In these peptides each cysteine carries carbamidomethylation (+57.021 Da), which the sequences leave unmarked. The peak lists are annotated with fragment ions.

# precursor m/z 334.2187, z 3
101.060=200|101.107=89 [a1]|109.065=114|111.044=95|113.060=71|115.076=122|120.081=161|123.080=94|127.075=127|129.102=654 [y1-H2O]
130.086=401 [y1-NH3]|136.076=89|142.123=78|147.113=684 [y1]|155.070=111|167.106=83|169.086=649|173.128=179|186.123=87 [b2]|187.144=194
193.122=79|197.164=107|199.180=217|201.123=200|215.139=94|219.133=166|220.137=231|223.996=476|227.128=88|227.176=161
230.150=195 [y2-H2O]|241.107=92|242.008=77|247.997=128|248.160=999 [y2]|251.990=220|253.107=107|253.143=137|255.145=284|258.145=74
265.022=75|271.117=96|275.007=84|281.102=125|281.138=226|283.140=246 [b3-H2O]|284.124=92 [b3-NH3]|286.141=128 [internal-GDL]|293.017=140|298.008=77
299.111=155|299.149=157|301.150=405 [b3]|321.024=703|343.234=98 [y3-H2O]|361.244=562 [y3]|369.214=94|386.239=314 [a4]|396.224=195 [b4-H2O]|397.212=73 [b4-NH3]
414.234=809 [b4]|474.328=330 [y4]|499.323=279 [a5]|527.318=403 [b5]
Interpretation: KGDLLILTK, probability 0.99
PTMs: none; Elemental formula: C46H85N11O13; Theoretical neutral mass: 999.6328 Da; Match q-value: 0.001; Protein's organism: Mus musculus; Observed mass: 999.634 Da; Order taken from the database: K1-G2

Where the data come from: This sample is of Mus musculus origin. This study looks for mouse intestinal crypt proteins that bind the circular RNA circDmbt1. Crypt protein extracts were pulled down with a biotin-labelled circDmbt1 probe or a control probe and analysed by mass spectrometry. Sample conditions: material: intestinal crypt protein extract; treatment: control RNA probe pull-down; extract: biotin RNA probe pull-down eluate. Digestion: trypsin. Mass spectrometer: Q Exactive. Fragmentation method: HCD.